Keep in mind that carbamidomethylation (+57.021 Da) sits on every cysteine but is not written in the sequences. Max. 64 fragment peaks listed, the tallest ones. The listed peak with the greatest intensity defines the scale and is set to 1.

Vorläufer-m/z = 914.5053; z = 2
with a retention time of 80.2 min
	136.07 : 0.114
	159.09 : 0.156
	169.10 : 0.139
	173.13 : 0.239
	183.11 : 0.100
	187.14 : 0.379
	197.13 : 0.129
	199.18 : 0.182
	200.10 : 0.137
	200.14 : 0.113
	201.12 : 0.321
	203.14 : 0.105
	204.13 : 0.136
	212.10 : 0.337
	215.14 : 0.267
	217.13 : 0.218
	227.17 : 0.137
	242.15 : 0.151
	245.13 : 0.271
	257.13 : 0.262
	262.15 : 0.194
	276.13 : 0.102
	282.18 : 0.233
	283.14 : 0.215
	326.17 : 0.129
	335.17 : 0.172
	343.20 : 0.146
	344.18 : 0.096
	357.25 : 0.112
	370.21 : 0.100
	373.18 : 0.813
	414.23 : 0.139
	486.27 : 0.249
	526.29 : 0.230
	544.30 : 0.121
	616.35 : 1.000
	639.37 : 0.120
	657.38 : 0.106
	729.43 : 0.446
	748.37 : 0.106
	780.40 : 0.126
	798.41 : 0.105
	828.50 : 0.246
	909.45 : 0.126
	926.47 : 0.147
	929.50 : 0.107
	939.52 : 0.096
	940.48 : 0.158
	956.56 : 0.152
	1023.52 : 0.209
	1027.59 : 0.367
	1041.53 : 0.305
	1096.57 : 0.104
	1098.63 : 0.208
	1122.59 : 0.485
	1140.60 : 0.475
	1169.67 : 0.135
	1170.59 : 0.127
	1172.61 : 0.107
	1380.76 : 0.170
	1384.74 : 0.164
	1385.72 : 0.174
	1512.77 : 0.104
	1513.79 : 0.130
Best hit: TLQALEFHTVPFQLLA (prob. 0.99)
Chemical formula: C87H134N20O23; Theoretical neutral mass: 1826.9931 Da; Error: +1.6 ppm; Bond coverage: 8 of 15; Source protein: Galectin-3-binding protein (LGALS3BP, Q08380); Species: Homo sapiens
Ion assignments:
- a2, 187.14
- b2-H2O, 197.13
- y2, 203.14
- b2, 215.14
- b3-NH3, 326.17
- b3, 343.20
- int PFQ, 373.18
- b4, 414.23
- int PFQL, 486.27
- b13-NH3²⁺, 748.37
- b8, 940.48
- b9-H2O, 1023.52
- b9, 1041.53
- b10-H2O, 1122.59
- b10, 1140.60
- b13, 1512.77

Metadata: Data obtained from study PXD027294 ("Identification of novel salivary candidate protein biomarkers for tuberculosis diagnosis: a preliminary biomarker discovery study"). Sample organism: Homo sapiens. The digest was prepared with trypsin. Fragmentation by HCD; spectra measured on Q Exactive.